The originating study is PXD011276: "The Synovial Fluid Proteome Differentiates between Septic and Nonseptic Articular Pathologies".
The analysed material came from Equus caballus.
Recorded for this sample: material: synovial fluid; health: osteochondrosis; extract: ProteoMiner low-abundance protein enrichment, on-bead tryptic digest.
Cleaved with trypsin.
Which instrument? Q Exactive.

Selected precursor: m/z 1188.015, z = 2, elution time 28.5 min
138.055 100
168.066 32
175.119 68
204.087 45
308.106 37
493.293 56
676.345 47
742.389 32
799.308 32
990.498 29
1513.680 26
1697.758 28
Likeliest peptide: FC[Carbamidomethyl]PDGTPSPC[Carbamidomethyl]HEKADC[Carbamidomethyl]VLER
Reliability: 90%
Modifications: carbamidomethylation on C2, carbamidomethylation on C10 and carbamidomethylation on C16
Monoisotopic mass: 2374.0140 Da
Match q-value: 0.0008
Source protein: Cartilage oligomeric matrix protein (COMP, F6U3D3)
Organism: Equus caballus
Precursor neutral mass: 2374.015 Da
Fragment matches: y1 = 175.119, b2 = 308.106, y5 = 676.345, y8 = 990.498, y12 = 1513.680, y14 = 1697.758